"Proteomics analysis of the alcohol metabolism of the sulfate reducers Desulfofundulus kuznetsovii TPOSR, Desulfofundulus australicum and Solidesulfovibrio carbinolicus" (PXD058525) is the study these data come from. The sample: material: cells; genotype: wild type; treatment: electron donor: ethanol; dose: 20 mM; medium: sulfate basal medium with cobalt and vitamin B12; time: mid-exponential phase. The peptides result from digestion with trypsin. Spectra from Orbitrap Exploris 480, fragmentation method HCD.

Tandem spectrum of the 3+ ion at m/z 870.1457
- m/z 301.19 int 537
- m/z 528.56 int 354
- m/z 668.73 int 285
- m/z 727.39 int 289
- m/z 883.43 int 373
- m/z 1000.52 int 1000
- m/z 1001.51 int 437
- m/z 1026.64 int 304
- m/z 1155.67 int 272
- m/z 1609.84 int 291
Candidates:
1. NGEFLRSPVPGDALESLAVILEPKG: tentative, 60%
2. something unlisted: tentative, 40%
Ions assigned: 301.19 y(3) | 727.39 b(14)++ | 1000.52 b(9) | 1026.64 y(10) | 1155.67 y(11)